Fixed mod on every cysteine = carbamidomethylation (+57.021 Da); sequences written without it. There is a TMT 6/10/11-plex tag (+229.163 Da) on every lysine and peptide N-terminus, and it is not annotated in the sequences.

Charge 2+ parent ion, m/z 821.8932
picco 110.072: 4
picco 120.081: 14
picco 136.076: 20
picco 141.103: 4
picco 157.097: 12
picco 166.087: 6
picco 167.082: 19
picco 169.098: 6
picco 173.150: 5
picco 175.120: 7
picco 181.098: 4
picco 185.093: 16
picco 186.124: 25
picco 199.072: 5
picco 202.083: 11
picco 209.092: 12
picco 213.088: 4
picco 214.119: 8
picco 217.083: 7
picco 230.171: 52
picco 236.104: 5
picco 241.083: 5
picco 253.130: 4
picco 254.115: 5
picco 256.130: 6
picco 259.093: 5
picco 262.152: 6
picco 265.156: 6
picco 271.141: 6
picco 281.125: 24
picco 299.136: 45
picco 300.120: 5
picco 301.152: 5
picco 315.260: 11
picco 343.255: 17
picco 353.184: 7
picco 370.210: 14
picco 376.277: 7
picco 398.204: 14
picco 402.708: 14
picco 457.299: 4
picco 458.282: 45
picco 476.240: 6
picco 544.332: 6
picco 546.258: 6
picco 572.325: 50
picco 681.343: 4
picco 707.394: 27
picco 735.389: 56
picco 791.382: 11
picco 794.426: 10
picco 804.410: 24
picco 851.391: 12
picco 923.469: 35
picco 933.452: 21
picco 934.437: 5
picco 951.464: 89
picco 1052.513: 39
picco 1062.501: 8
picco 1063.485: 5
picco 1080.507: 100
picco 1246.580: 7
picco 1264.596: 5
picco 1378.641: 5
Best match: IDNYSEEPSNVF
Assignment confidence: almost certain
Next best: none close
PTMs: only the fixed ones | Elemental formula: C70[13C]4H108N15[15N]O26 | Backbone bonds with an ion: 9 of 11 | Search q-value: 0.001 | Protein: Nucleolar protein 56 (NOP56, Q12460) | Organism: Saccharomyces cerevisiae | Neutral mass: 1641.772 Da | Termini: one end was not made by the enzyme | Stretches of unproven order: S5-E6, P8-S9
Assigned peaks:
166.09,y1
265.16,y2
343.26,b1
458.28,b2
572.33,b3
735.39,b4
951.46,b6
1080.51,b7
1264.60,b9
1378.64,b10
546.26,y5-NH3
804.41,b5-H2O
933.45,b6-H2O
934.44,b6-NH3
1062.50,b7-H2O
1063.49,b7-NH3
1246.58,b9-H2O
315.26,a1
544.33,a3
707.39,a4
923.47,a6
1052.51,a7
157.10,internal PS-CO
167.08,internal PS-H2O
185.09,internal PS
186.12,internal NV-CO
199.07,internal SE-H2O
202.08,internal SN
214.12,internal NV
217.08,internal SE
241.08,internal EE-H2O
259.09,internal EE
281.13,internal PSN-H2O
299.14,internal PSN
301.15,internal SNV
398.20,internal PSNV
120.08,immonium F
136.08,immonium Y
230.17,intact tag

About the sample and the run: Sample from Saccharomyces cerevisiae. Conditions of this sample: strain: BY4743 (diploid); material: isolated nuclei. For digestion, trypsin was used. Run on Q Exactive.